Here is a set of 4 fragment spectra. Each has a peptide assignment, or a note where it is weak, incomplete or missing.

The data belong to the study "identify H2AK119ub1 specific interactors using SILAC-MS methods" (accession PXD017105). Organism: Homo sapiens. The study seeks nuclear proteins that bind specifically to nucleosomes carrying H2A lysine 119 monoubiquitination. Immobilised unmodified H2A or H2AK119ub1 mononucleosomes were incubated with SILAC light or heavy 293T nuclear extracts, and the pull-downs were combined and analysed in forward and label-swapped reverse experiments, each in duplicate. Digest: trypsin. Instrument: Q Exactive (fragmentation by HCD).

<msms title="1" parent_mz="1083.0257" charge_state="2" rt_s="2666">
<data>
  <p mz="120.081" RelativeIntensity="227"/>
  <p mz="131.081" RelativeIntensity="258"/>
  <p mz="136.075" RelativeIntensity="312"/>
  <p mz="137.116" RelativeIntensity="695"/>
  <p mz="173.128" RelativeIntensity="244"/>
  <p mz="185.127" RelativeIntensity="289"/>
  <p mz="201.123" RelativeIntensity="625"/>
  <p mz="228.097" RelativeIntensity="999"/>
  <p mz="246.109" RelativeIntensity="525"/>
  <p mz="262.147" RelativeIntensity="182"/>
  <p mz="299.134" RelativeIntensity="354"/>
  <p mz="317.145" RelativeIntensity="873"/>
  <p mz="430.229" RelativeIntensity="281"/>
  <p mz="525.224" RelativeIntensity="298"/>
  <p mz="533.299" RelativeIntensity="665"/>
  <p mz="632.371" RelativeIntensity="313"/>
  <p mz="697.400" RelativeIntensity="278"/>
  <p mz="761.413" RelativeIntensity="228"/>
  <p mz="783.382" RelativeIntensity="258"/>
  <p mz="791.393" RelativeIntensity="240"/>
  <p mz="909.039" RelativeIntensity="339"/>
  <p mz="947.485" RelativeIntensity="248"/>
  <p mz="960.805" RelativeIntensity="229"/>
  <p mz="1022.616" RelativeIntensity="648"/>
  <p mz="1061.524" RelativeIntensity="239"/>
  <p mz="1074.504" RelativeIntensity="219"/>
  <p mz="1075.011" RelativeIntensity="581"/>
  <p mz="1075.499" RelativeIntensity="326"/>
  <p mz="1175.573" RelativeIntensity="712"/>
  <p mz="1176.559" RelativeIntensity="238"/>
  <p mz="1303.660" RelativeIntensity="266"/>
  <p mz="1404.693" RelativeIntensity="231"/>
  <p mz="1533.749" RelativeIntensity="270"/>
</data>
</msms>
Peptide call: [Carbamidomethyl]-TSALSDETKNNWEVSALSR (more likely than not)
Peak labels: 131.081 -> a1 | 173.128 -> internal LS-CO | 185.127 -> internal AL | 201.123 -> internal LS | 228.097 -> b2-H2O | 246.109 -> b2 | 262.147 -> y2 | 299.134 -> b3-H2O | 317.145 -> b3 | 430.229 -> b4 | 533.299 -> y5 | 632.371 -> y6 | 761.413 -> y7 | 947.485 -> y8 | 1061.524 -> y9 | 1074.504 -> parent-NH3++ | 1175.573 -> y10 | 1303.660 -> y11 | 1404.693 -> y12 | 1533.749 -> y13

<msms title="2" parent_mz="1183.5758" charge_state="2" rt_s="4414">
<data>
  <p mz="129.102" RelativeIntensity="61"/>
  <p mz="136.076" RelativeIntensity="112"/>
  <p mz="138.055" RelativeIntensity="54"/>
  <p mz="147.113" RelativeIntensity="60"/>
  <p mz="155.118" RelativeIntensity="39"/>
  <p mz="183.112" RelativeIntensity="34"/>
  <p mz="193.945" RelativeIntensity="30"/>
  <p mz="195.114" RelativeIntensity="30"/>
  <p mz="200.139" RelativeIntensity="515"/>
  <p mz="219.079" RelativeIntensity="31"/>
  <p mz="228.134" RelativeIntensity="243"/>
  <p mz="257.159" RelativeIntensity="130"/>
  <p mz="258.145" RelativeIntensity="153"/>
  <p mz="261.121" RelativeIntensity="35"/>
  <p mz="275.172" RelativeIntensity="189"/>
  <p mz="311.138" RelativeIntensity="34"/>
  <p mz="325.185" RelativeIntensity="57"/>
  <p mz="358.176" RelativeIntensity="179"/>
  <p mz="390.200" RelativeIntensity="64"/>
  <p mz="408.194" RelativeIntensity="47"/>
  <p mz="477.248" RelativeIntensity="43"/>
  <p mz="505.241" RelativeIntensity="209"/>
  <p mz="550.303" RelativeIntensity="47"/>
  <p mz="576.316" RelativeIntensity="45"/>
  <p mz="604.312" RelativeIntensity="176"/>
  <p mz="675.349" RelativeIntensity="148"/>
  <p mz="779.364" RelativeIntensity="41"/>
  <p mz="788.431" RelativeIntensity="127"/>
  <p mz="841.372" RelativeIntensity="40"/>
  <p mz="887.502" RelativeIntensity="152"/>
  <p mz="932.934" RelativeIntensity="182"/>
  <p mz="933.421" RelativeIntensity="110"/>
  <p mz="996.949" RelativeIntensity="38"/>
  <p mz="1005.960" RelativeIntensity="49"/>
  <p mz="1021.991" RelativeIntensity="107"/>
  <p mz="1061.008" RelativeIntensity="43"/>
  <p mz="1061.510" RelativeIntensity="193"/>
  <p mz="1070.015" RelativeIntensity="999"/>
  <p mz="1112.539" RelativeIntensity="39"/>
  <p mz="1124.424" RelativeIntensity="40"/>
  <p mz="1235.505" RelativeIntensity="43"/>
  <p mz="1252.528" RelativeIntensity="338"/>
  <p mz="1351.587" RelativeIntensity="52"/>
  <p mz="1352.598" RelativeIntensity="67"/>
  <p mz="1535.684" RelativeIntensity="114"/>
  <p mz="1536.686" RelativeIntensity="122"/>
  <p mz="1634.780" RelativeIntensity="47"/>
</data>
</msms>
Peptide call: NIPPYFVALVPQEEELDDQK plus a sodium ion in place of a proton (+21.982 Da), site not determined (about even)
Peak labels: 129.102 -> y1-H2O | 136.076 -> immonium Y | 147.113 -> y1 | 195.114 -> internal PP | 200.139 -> a2 | 228.134 -> b2 | 257.159 -> y2-H2O | 258.145 -> y2-NH3 | 261.121 -> internal PY | 275.172 -> y2 | 311.138 -> internal YF | 325.185 -> b3 | 358.176 -> internal PPY | 390.200 -> y3 | 408.194 -> internal PYF | 505.241 -> internal PPYF | 604.312 -> internal PPYFV | 675.349 -> internal PPYFVA | 1061.008 -> y18-H2O++ | 1061.510 -> y18-NH3++ | 1070.015 -> y18++ | 1235.505 -> y10-NH3 | 1252.528 -> y10 | 1351.587 -> y11 | 1352.598 -> y11 isotope | 1634.780 -> y14

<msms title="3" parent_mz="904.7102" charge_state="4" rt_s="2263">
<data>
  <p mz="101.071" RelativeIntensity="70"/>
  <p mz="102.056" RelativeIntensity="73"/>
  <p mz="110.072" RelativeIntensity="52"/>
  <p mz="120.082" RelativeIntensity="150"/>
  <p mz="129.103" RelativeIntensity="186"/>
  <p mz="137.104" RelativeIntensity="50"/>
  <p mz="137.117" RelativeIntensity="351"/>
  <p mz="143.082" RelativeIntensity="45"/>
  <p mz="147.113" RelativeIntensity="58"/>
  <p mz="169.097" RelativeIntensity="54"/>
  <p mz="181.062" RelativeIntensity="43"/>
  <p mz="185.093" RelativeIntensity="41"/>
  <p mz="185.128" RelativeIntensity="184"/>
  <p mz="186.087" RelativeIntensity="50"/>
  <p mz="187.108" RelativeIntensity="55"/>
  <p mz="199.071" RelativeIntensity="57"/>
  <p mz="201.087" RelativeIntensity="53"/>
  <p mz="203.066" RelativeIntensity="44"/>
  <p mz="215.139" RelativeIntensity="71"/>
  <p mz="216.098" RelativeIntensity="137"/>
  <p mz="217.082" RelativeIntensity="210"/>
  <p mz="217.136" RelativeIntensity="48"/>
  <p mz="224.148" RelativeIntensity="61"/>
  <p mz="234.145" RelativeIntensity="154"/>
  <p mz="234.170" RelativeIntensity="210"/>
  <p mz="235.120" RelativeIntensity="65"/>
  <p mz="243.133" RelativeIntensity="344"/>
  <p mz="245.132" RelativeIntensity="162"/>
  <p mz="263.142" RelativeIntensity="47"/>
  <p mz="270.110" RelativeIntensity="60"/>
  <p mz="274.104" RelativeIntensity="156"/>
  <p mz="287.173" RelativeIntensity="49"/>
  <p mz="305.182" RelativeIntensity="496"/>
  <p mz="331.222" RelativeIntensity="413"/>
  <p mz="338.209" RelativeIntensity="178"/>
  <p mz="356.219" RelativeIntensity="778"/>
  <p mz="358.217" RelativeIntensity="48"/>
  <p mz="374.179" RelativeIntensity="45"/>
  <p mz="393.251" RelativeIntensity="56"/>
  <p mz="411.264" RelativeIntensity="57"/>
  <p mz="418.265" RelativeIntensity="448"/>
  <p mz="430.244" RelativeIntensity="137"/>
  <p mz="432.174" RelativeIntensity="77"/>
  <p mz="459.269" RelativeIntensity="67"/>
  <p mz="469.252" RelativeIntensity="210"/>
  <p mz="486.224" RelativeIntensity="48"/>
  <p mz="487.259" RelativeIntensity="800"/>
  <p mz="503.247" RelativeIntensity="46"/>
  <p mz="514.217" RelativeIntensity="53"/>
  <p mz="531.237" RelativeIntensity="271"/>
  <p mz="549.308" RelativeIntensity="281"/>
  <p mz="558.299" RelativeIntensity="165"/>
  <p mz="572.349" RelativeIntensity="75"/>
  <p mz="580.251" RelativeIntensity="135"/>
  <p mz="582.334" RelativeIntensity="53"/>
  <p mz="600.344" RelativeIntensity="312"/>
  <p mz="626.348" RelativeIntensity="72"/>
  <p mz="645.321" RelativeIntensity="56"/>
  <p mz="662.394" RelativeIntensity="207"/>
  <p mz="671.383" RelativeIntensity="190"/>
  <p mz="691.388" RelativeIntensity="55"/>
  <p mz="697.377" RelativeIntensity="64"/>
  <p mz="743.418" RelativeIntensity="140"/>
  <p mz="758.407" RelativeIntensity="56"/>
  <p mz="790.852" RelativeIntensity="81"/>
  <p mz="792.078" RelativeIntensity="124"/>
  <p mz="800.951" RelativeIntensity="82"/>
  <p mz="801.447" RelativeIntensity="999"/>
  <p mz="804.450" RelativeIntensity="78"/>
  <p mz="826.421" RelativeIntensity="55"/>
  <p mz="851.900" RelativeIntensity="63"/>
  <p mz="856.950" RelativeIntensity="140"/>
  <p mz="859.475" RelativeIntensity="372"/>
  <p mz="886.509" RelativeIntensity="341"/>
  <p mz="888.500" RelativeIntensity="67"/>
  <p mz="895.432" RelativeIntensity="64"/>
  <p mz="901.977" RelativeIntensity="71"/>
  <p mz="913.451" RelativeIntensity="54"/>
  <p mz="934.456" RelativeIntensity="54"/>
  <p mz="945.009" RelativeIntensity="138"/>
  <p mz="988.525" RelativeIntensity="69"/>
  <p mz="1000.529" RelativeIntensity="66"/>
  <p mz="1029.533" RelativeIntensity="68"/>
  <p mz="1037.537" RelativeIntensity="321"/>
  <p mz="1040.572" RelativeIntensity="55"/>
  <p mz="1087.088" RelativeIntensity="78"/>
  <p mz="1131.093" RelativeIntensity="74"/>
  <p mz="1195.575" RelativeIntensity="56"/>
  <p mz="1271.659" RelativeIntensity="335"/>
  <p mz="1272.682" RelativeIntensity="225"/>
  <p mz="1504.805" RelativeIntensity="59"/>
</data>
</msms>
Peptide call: TDTNVSK[Label:13C(6)15N(2)]PSFAAESVGQSAEPPK[Label:13C(6)15N(2)]PSVEPALQQHR[Label:13C(6)15N(4)] (highly likely)
Peak labels: 101.071 -> immonium Q | 102.056 -> immonium E | 110.072 -> immonium H | 120.082 -> immonium F | 185.128 -> y1 | 199.071 -> b2-H2O | 217.082 -> b2 | 331.222 -> internal PPK[Label:13C(6)15N(2)] | 430.244 -> y7++ | 432.174 -> b4 | 503.247 -> a5 | 514.217 -> b5-NH3 | 531.237 -> b5 | 691.388 -> y5 | 801.447 -> y14++ | 856.950 -> y15-H2O++ | 859.475 -> y7 | 934.456 -> b19-H2O++ | 945.009 -> y17++ | 988.525 -> y8 | 1000.529 -> y18-NH3++ | 1037.537 -> y19++ | 1087.088 -> y20++ | 1271.659 -> y11 | 1504.805 -> y13

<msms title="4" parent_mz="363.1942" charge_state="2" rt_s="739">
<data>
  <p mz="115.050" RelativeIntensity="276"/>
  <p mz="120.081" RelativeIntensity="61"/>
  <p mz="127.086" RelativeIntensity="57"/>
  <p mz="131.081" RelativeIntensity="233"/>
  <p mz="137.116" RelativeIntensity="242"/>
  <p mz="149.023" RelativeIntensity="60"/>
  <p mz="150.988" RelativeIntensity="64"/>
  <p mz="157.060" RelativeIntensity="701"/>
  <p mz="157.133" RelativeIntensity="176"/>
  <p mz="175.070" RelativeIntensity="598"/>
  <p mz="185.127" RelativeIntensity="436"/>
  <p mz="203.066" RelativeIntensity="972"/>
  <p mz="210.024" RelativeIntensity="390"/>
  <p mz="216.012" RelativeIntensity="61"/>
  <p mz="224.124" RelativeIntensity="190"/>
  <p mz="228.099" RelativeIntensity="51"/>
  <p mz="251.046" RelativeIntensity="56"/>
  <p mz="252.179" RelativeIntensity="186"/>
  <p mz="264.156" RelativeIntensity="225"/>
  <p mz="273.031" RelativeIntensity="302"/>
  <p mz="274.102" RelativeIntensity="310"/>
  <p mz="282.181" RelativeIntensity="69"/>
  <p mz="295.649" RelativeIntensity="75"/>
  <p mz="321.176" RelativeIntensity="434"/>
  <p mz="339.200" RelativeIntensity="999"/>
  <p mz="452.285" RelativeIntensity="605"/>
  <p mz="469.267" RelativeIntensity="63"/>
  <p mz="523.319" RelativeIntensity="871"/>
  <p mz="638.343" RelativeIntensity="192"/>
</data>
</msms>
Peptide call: SDAIGPR[Label:13C(6)15N(4)] (almost certain)
Peak labels: 175.070 -> a2 | 185.127 -> y1 | 203.066 -> b2 | 274.102 -> b3 | 282.181 -> y2 | 339.200 -> y3 | 452.285 -> y4 | 523.319 -> y5 | 638.343 -> y6